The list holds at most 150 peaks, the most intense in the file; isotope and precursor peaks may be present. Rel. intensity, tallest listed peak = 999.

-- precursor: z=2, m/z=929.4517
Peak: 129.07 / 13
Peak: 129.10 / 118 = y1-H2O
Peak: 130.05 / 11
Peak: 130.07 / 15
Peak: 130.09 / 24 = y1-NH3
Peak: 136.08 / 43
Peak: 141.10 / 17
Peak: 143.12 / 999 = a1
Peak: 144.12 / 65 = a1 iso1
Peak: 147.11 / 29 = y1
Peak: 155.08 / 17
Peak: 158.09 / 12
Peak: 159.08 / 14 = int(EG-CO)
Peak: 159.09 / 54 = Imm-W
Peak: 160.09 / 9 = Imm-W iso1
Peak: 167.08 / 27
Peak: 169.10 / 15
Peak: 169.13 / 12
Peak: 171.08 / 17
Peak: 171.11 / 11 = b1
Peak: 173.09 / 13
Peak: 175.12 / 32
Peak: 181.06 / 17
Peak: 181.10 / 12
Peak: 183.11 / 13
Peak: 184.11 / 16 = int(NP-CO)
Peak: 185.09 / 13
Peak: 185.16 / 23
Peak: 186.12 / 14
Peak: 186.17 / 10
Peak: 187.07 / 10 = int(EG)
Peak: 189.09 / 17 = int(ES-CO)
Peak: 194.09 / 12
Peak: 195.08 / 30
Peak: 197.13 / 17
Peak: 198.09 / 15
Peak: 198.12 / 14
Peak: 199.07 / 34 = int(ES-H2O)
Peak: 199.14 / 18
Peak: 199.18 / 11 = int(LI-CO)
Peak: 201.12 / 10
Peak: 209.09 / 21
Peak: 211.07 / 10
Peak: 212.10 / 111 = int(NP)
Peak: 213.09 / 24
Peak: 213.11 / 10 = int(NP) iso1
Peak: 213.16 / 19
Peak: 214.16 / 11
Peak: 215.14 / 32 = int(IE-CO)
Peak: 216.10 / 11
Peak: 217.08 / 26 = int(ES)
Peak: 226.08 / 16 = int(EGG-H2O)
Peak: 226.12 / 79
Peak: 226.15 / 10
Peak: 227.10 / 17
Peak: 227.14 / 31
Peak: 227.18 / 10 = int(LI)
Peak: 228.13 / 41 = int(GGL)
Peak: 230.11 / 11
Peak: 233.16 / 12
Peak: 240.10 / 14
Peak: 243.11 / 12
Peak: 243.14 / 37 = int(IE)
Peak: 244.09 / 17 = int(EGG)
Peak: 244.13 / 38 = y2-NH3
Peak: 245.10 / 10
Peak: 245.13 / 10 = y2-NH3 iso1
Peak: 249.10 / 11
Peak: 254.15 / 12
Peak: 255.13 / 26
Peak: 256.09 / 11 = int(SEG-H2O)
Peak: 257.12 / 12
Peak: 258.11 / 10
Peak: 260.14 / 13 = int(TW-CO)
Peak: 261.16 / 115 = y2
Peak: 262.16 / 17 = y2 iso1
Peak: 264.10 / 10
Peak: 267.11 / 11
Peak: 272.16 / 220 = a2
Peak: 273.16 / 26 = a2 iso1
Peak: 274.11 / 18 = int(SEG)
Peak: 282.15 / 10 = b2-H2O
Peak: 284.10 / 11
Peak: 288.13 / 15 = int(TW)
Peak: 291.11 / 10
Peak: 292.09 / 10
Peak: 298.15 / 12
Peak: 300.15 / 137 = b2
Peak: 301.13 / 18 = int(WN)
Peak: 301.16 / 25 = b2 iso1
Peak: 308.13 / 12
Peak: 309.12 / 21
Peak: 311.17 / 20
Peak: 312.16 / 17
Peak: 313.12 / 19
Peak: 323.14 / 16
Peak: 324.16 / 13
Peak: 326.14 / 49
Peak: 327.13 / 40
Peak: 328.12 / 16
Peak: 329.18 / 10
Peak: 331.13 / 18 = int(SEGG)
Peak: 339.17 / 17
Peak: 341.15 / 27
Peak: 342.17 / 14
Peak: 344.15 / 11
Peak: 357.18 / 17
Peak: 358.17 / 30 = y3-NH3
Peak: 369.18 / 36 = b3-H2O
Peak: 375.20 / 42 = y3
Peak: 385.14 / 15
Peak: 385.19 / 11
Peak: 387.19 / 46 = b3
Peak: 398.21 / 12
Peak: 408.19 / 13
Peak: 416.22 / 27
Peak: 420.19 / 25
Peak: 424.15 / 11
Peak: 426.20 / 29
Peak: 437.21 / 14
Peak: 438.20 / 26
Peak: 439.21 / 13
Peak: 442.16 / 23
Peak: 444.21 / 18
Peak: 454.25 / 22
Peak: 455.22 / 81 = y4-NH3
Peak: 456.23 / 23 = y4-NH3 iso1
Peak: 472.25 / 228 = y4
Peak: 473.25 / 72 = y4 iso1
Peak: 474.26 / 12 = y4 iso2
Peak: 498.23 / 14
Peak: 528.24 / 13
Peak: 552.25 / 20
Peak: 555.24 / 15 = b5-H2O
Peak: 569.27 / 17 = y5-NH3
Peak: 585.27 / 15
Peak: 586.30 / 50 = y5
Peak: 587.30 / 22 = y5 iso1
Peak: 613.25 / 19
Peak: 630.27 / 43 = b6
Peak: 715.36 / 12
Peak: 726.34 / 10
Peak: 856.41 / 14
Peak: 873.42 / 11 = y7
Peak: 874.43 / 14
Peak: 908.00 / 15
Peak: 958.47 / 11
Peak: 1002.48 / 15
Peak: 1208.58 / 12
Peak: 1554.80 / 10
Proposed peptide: (cam)-IESEGGLIETWNPNNK - 65%; alternatively IE(cam)SEGGLIETWNPNNK - 5%
Observed mass: 1856.889 Da

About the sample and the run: Digestion protease: trypsin. Ion dissociation was performed by HCD.